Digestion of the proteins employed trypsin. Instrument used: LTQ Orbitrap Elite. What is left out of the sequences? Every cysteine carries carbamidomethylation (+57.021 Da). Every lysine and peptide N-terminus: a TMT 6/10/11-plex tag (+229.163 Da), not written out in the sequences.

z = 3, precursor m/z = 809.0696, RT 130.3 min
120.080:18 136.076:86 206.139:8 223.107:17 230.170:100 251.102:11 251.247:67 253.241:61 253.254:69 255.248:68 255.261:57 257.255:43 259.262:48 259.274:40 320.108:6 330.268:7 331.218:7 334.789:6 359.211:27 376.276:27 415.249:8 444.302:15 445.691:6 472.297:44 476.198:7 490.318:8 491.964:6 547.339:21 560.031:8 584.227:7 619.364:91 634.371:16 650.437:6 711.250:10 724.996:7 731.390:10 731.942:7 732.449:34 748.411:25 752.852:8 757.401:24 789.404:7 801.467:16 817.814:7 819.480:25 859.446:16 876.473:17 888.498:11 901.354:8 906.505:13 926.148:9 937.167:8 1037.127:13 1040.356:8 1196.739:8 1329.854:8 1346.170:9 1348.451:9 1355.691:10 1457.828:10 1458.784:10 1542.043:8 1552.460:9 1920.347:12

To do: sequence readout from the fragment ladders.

The precursor ion at m/z 809.0696 carries charge 3+, so its neutral mass is 2424.187 Da.

y series, read from the C-terminus, beginning at water plus a proton (19.018):
y1 376.276: +357.258 = K(+229.16)
y2 490.318: +114.042 = N
y3 547.339: +57.021 = G
y4 634.371: +87.032 = S
y5 748.411: +114.040 = N
y6 876.473: +128.062 = Q
The last y ion falls 1548.72 short of MH+, which corresponds to a gap that this step does not resolve

b series, read from the N-terminus, starting from a proton (1.007):
b1 359.211: +358.204 = E with the terminal +229.16
b2 472.297: +113.086 = L/I
b3 619.364: +147.067 = F
b4 732.449: +113.085 = L/I
b5 819.480: +87.031 = S
b6 906.505: +87.025 = S

From b 906.505, y 876.473 and the neutral mass: 643.22 = a gap that this step does not resolve

Together the steps give ELFLSS(643.22 Da)QNSGNK, with each open stretch written as its mass. L stands for leucine or isoleucine, which have the same mass.

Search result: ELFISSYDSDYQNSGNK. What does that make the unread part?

YDSDY weighs 643.213, for the gap of 643.22.
Total: 2424.185 Da calculated, 2424.187 Da from the precursor.

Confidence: 0.99
Fragment annotation:
  120.080 imm(F)
  136.076 imm(Y)
  230.170 intact tag
  331.218 a1+
  359.211 b1+
  376.276 y1+
  444.302 a2+
  472.297 b2+
  490.318 y2+
  547.339 y3+
  619.364 b3+
  634.371 y4+
  731.390 y5-NH3+
  732.449 b4+
  748.411 y5+
  801.467 b5-H2O+
  819.480 b5+
  859.446 y6-NH3+
  876.473 y6+
  888.498 b6-H2O+
  906.505 b6+